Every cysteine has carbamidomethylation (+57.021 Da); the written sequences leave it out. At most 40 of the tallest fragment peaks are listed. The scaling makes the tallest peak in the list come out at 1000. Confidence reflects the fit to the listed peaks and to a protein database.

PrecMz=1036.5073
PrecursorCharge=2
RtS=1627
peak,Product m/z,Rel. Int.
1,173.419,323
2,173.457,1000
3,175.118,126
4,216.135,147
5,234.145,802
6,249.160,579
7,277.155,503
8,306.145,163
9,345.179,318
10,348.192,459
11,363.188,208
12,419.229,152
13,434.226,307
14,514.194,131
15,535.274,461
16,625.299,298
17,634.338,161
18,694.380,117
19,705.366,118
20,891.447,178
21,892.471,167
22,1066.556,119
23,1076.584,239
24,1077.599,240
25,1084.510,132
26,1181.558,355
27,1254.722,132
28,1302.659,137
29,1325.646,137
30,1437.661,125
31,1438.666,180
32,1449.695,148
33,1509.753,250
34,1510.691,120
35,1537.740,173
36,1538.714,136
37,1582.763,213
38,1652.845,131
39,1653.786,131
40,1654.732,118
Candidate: LYAAAGAEYRN[+0.9840]WAVTAESK (prob. 99%)
Modified residues: deamidation on N11
Chemical formula: C93H138N24O30
Explained intensity: 60%
Bonds covered: 11 of 18
Source protein: Major outer membrane protein (HMPREF0397_1003, D5RCR8)
Position in protein: 332-350
Protein's organism: Fusobacterium nucleatum
Neutral mass: 2071.000 Da
Annotation: y2 = 234.145; a2 = 249.160; b2 = 277.155; y5 = 535.274; b3 = 348.192; b11 = 1181.558; y3-H2O = 345.179; y4 = 434.226; a14 = 1509.753; y14 = 1582.763; y3 = 363.188; b13 = 1438.666; y8 = 891.447; b14 = 1537.740; int YAA = 306.145; y6 = 634.338; b4 = 419.229; y2-H2O = 216.135; y11 = 1325.646; y15 = 1653.786; y12-NH3 = 1437.661

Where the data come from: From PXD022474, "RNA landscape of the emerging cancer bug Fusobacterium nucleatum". The sample is from Fusobacterium nucleatum subsp. nucleatum ATCC 23726. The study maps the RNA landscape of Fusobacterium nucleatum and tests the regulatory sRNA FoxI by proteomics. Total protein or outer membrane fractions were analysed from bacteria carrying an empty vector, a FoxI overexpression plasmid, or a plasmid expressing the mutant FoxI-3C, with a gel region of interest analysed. Conditions of this sample: strain: ATCC 23726. Digestion enzyme: trypsin. The instrument was Orbitrap Fusion, and the fragmentation method was HCD.